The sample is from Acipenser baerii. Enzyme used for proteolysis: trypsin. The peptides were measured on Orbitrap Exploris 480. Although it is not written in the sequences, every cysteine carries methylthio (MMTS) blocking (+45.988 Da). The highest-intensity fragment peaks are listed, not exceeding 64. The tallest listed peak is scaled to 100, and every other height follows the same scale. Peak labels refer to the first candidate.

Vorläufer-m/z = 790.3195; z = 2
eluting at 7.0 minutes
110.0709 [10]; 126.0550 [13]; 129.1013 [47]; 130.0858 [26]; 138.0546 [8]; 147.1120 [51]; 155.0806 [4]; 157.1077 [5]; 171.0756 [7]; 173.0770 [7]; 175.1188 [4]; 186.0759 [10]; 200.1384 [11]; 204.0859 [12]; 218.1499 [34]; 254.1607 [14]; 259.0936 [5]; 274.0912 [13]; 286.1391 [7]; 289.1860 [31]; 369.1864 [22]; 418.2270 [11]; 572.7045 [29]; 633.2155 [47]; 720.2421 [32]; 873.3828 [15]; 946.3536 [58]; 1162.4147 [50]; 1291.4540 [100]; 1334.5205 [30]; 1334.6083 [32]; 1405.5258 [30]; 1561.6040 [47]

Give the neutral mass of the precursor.
It comes to 1578.624 Da, via (m/z − 1.00728) × 2.

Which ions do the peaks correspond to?
m/z 147.1120: y1+ +K
m/z 218.1499: y2+ +A
m/z 289.1860: y3+ +A
m/z 418.2270: y4+ +E
m/z 254.1607: b2+ +RP
m/z 369.1864: b3+ +D
m/z 633.2155: b5+ +CD
m/z 720.2421: b6+ +S
m/z 946.3536: b8+ +PE
m/z 1162.4147: b10+ +SE
m/z 1291.4540: b11+ +E
m/z 129.1013: y1-H2O+
m/z 130.0858: y1-NH3+
m/z 200.1384: y2-H2O+
m/z 1405.5258: y13-H2O+
m/z 572.7045: b10-H2O++
m/z 259.0936: int. EE

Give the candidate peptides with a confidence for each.
RPDCDSPESEEAAK [0.99]

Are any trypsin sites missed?
Zero.

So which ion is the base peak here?
mz=1291.4540; ion=b11+; description=the first 11 residues (RPDCDSPESEE), charge 1+

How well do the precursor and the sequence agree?
m/z (calc) = 790.3218; error = -2.9 ppm.